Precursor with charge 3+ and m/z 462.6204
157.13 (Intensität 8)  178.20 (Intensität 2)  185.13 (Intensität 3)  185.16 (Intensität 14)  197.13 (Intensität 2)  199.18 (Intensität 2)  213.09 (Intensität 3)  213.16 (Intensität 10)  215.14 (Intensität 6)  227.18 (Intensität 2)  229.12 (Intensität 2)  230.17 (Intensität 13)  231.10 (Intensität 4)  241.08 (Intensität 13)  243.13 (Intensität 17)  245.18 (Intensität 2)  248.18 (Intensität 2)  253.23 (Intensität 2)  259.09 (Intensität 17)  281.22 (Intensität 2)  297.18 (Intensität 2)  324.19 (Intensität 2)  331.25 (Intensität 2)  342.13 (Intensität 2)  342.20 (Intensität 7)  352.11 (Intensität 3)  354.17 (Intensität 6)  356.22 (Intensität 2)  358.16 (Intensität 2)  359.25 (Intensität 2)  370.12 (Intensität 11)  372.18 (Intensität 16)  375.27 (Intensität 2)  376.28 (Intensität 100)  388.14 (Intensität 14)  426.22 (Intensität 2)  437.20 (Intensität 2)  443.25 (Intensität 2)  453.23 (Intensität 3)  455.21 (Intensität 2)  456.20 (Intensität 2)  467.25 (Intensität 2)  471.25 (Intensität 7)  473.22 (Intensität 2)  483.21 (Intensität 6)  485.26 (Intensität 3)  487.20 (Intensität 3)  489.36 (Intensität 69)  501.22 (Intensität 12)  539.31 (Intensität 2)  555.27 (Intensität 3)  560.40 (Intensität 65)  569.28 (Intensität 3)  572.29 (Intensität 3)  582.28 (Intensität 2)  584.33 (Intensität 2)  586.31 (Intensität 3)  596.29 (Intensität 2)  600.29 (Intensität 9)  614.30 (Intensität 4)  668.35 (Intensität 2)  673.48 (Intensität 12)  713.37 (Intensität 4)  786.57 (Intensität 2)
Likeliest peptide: VLEEELLALK[+229.1629], very high, 99%
Modifications: a TMT 6/10/11-plex tag on K10
Chemical formula: C61[13C]4H113N12[15N]O19
Precursor mass error: +1.0 ppm
Protein match: 3-hydroxyisobutyryl-CoA hydrolase, mitochondrial (Hibch, Q8QZS1)
Position in protein: 223-232
Neutral mass: 1384.839 Da
Stretches of unproven order: V1-L2
Explained peaks:
| m/z | ion |
|---|---|
| 157.13 | int(LA-CO) |
| 185.13 | int(LA) |
| 185.16 | a2+ |
| 199.18 | int(LL-CO) |
| 213.16 | b2+ |
| 215.14 | int(LE-CO) |
| 227.18 | int(LL) |
| 230.17 | cleaved tag |
| 231.10 | int(EE-CO) |
| 241.08 | int(EE-H2O) |
| 243.13 | int(LE) |
| 245.18 | y2++ |
| 259.09 | int(EE) |
| 324.19 | b3-H2O+ |
| 342.20 | b3+ |
| 354.17 | int(LEE-H2O) |
| 356.22 | int(ELL) |
| 359.25 | y1-NH3+ |
| 370.12 | int(EEE-H2O) |
| 372.18 | int(LEE) |
| 376.28 | y1+ |
| 388.14 | int(EEE) |
| 443.25 | a4+ |
| 453.23 | b4-H2O+ |
| 471.25 | b4+ |
| 485.26 | int(EELL) |
| 489.36 | y2+ |
| 501.22 | int(LEEE) |
| 560.40 | y3+ |
| 572.29 | a5+ |
| 582.28 | b5-H2O+ |
| 600.29 | b5+ |
| 673.48 | y4+ |
| 713.37 | b6+ |
| 786.57 | y5+ |

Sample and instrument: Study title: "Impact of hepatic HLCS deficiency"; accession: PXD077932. The specimen is from Mus musculus. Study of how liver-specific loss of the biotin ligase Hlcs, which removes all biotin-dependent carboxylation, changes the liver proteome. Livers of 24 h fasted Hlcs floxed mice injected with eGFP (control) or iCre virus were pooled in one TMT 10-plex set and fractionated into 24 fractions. Sample conditions: run type: fraction series; material: liver; genotype: Hlcs floxed; time: 24 h fasted; tmt mix: eGFP-injected control and iCre-injected Hlcs liver knockout; fraction: 16. Protease for the digest: trypsin. Note that the data were acquired on Orbitrap Fusion Lumos with HCD fragmentation.